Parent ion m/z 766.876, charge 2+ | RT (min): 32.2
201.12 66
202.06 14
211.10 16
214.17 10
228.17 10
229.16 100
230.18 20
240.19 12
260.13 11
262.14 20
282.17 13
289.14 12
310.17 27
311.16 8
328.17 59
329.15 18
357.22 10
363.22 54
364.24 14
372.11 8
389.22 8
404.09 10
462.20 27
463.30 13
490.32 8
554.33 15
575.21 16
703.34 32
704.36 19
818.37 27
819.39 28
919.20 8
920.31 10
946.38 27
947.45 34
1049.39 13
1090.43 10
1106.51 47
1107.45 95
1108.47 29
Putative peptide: ASVNLENADETIEK
Confidence: 90%
Lower-ranked matches: none
Modified residues: none
Calculated monoisotopic mass: 1531.7366 Da
Share of listed intensity explained: 5%
Cleavages seen: 4 of 13
Source protein: CdaA regulatory protein CdaR (cdaR, O34659)
Residues: 188-201
Organism: Bacillus subtilis
Measured neutral mass: 1531.737 Da
Residues the ladder does not order: A1-N4, L5-E6, N7-E10, I12-K14
Ions assigned:
| m/z | ion |
|---|---|
| 240.19 | b3-H2O |
| 372.11 | b4 |
| 389.22 | y3 |
| 490.32 | y4 |
| 919.20 | y8 |

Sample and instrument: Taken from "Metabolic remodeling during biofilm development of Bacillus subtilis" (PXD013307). Sample: Bacillus subtilis subsp. subtilis NCIB 3610 = ATCC 6051 = DSM 10. Recorded for this sample: strain: NCIB 3610; material: pellicle biofilm cells; time: 32 h. Protease used: trypsin. The fragmentation method was HCD. Fragments were measured at unit resolution, so match them within 0.5 m/z.